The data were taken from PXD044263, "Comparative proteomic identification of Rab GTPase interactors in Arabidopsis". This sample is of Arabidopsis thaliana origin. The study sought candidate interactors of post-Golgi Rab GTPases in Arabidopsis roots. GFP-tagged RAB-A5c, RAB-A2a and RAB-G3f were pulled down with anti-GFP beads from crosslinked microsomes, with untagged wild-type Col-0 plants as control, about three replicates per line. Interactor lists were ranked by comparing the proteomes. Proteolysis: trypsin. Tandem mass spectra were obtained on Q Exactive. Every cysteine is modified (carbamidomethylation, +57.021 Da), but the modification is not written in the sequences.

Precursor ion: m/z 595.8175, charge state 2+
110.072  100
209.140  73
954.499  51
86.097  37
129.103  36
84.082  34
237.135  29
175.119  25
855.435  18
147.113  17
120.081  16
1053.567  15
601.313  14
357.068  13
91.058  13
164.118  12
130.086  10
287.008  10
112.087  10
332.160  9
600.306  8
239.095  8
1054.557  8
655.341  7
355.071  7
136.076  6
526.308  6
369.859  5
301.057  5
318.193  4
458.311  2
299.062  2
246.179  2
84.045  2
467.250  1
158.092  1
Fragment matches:
175.119  y1
526.308  y4
855.435  y7
954.499  y8
1053.567  y9
237.135  b2
158.092  y1-17
318.193  b3-18
209.140  a2
84.045  E-18 immonium
86.097  L/I immonium
110.072  H immonium
112.087  R-17 immonium
Interpretation: HVVAEEHITR (very strong, 99%)
Modifications: none
Chemical formula: C51H83N17O16
Calculated monoisotopic mass: 1189.6204 Da
Error: +0.1 ppm
Share of listed intensity explained: 60%
Backbone bonds with an ion: 5 of 9
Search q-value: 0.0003
Measured neutral mass: 1189.620 Da
Order not shown by the fragments: A4-E6, H7-T9